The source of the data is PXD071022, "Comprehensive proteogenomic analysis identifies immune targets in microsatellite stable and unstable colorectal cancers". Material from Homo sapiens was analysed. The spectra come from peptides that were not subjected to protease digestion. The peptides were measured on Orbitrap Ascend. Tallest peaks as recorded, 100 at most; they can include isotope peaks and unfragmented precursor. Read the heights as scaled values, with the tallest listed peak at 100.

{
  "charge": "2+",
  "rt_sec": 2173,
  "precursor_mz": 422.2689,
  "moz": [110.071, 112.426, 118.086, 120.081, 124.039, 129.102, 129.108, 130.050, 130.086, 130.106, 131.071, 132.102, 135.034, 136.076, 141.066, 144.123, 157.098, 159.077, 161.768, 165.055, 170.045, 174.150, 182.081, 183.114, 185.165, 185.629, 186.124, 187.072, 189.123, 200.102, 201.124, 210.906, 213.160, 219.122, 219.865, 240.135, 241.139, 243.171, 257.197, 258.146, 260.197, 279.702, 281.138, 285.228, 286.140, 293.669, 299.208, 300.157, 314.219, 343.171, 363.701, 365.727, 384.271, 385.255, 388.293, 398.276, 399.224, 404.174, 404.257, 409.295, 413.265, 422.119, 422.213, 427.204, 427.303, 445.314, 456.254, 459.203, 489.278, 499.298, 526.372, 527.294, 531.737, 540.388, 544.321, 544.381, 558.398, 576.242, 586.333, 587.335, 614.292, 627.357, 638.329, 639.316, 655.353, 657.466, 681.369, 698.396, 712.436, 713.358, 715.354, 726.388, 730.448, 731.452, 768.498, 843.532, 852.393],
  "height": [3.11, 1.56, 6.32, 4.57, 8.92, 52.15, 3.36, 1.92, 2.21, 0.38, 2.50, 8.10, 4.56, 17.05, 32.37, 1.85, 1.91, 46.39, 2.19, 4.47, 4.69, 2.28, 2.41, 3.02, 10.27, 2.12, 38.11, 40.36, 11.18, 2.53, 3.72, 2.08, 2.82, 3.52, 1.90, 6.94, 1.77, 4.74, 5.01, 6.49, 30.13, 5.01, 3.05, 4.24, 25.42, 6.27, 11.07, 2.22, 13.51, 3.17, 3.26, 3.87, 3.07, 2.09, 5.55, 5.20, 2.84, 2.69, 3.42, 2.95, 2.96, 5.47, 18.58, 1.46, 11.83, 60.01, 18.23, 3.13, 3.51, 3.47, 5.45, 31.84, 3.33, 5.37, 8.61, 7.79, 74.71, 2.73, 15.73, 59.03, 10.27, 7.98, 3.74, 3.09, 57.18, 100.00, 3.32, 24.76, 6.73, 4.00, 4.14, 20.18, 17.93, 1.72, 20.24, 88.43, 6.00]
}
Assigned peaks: y6 at 657.466; precursor at 843.532; y5 at 558.398; y4 at 445.314; a2 at 159.077; b2 at 187.072; y2 at 260.197; b3 at 286.140; y7-H2O at 768.498; int(GKK) at 314.219; y4-H2O at 427.303; int(LGK) at 299.208; y1 at 132.102; b7 at 712.436; a3 at 258.146; y3 at 388.293; int(VLGK) at 398.276; y5²⁺ at 279.702; y2-NH3 at 243.171; precursor-H2O²⁺ at 413.265; b4 at 399.224
Peptide: GEVLGKKL (confidence 99%)
Elemental formula: C38H70N10O11
Calculated monoisotopic mass: 842.5226 Da
Mass error: +0.8 ppm
Share of listed intensity explained: 47%
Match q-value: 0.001
Protein's organism: Homo sapiens
Precursor neutral mass: 842.523 Da